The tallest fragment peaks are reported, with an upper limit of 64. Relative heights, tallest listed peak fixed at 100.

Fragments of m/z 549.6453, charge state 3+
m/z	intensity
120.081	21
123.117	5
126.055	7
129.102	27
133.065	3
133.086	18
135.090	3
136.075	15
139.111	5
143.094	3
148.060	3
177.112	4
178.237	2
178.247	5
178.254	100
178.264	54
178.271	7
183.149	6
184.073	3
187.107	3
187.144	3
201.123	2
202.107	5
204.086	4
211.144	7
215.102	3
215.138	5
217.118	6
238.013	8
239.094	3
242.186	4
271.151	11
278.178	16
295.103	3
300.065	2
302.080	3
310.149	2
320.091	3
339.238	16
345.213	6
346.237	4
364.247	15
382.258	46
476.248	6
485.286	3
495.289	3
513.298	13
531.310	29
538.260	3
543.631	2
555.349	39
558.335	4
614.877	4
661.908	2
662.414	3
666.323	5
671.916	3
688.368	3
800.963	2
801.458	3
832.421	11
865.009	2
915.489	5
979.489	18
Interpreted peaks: imm(F) 120.081 | a2 187.107 | b2 215.102 | y2 217.118 | y5^2 278.178 | int(PLK) 339.238 | y3 345.213 | y5 555.349 | b6 688.368 | b8 832.421 | b9-64 915.489 | b9 979.489
Possible identities:
* VDVKM[Oxidation]VSGFIPLKPT (almost certain)
Modifications: oxidation on M5; Formula: C76H127N17O21S; Calculated mass: 1645.9113 Da; Mass error: +1.7 ppm; Matched intensity: 23%; Bond coverage: 7 of 14; Measured neutral mass: 1645.914 Da

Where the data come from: The sample analysed here came from Homo sapiens. Experimental condition: material: brain tumor tissue; clinical group: medulloblastoma; extract: HLA class II immunoprecipitation (Tü39 and L243). Proteolytic digestion was not part of the sample preparation. MS2 spectra: HCD, acquired on Orbitrap Fusion Lumos.